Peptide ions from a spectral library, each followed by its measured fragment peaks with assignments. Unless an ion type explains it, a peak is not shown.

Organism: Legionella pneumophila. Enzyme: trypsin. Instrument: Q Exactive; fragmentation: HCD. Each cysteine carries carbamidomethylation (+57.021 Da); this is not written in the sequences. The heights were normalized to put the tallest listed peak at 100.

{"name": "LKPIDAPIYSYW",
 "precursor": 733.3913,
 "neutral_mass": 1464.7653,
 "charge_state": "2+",
 "mass_to_charge": [136.076, 159.092, 183.149, 205.097, 211.144, 223.108, 233.092, 242.186, 251.103, 284.124, 326.171, 339.239, 368.160, 368.224, 374.207, 397.208, 445.245, 461.240, 494.261, 607.345, 621.359, 638.387, 735.441, 828.393, 848.524, 1011.587, 1080.609, 1098.620, 1243.673, 1261.683],
 "rel": [100, 19, 11, 67, 10, 14, 4, 12, 11, 3, 10, 2, 35, 3, 7, 18, 2, 4, 6, 9, 3, 8, 3, 4, 12, 7, 15, 12, 3, 8],
 "ann": ["Imm-Y", "Imm-W", "internal PI-CO", "y1", "internal PI", "internal YS-CO", "internal YS-H2O", "b2", "internal YS", "internal DAP", "internal PID", "b3", "y2", "b7++", "internal PIY", "internal PIDA", "internal APIY", "internal PIYS", "internal PIDAP", "internal PIDAPI", "b6-NH3", "b6", "b7", "y6", "b8", "b9", "b10-H2O", "b10", "b11-H2O", "b11"]}
Posterior probability: 0.99

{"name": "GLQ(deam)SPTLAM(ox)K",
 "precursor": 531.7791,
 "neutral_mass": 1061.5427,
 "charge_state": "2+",
 "mass_to_charge": [129.102, 130.086, 143.118, 147.113, 157.134, 171.113, 185.128, 187.144, 189.087, 197.128, 199.071, 199.108, 215.139, 217.082, 286.139, 294.148, 300.155, 301.186, 338.688, 365.185, 383.229, 414.270, 478.268, 579.317, 612.371, 676.370, 699.403, 745.390, 763.402, 828.445, 874.434, 892.444],
 "rel": [13, 6, 100, 14, 5, 54, 5, 3, 4, 4, 9, 4, 3, 6, 4, 11, 9, 4, 14, 16, 4, 4, 6, 8, 18, 37, 17, 3, 23, 13, 8, 15],
 "ann": ["y1-H2O", "y1-NH3", "a2", "y1", "internal LA-CO", "b2", "internal LA", "internal TL-CO", "internal Q(deam)S-CO", "internal TL-H2O", "internal Q(deam)S-H2O", "internal PT", "internal TL", "internal Q(deam)S", "internal SPT", "y2", "b3", "y3-CH4SO", "y6++", "y3", "internal PTLA", "y4-CH4SO", "y4", "y5", "y6-CH4SO", "y6", "y7-CH4SO", "y7-H2O", "y7", "y8-CH4SO", "y8-H2O", "y8"]}
Posterior probability: 0.99

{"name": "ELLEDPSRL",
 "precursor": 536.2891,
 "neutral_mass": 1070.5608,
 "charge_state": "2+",
 "mass_to_charge": [102.055, 132.102, 157.097, 185.092, 215.139, 225.123, 236.648, 243.134, 288.203, 338.207, 358.160, 472.288, 587.315, 698.347, 716.357, 829.441],
 "rel": [8, 5, 4, 3, 58, 9, 4, 44, 3, 7, 9, 100, 34, 8, 41, 32],
 "ann": ["a1", "y1", "internal PS-CO", "internal PS", "a2", "b2-H2O", "y4++", "b2", "y2", "b3-H2O", "internal LED", "y4", "y5", "y6-H2O", "y6", "y7"]}
Posterior probability: 0.99

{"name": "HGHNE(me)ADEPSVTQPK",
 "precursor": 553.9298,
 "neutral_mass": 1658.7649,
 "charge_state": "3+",
 "mass_to_charge": [102.055, 110.072, 129.102, 147.113, 157.097, 185.092, 187.071, 195.088, 223.598, 226.155, 230.114, 244.165, 245.076, 295.127, 314.135, 330.646, 332.146, 355.197, 378.716, 379.645, 388.159, 446.189, 452.681, 473.272, 513.266, 572.340, 589.247, 659.372, 660.284, 756.425, 775.312, 867.457, 876.359, 904.354, 1000.495],
 "rel": [39, 39, 12, 10, 8, 13, 11, 10, 28, 8, 9, 51, 11, 84, 24, 32, 12, 9, 57, 8, 100, 29, 22, 33, 19, 22, 17, 61, 15, 100, 35, 12, 10, 33, 15],
 "ann": ["Imm-E", "Imm-H", "y1-H2O", "y1", "internal PS-CO", "internal PS", "internal AD", "b2", "b4++", "y2-H2O", "internal TQ", "y2", "internal DE", "b5++", "b3-H2O", "b6++", "b3", "y3-NH3", "y7++", "b7-NH3++", "b7++", "b4", "b8++", "y4", "internal PSVTQ", "y5", "b5", "y6", "b6", "y7", "b7", "y8-H2O", "a8", "b8", "y9"]}
Posterior probability: 0.90

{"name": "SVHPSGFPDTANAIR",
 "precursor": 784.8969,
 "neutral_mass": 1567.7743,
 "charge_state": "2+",
 "mass_to_charge": [110.072, 120.081, 159.113, 175.119, 185.092, 186.087, 187.108, 235.119, 237.134, 242.113, 306.156, 324.166, 359.240, 389.182, 544.321, 623.315, 645.368, 682.839, 691.844, 712.342, 857.447, 924.422, 1004.516, 1061.536, 1130.557, 1148.569, 1227.612, 1228.603, 1245.622],
 "rel": [62, 2, 4, 7, 2, 1, 2, 21, 2, 2, 53, 81, 2, 4, 2, 8, 19, 18, 12, 5, 23, 2, 3, 8, 3, 15, 3, 4, 100],
 "ann": ["Imm-H", "Imm-F", "a2", "y1", "internal PS", "internal AN", "b2", "internal HP", "internal VH", "internal PSG", "b3-H2O", "b3", "y3", "internal PSGF", "y5", "y12++", "y6", "y13-H2O++", "y13++", "b7", "y8", "b9", "y9", "y10", "y11-H2O", "y11", "y12-H2O", "y12-NH3", "y12"]}
Posterior probability: 0.99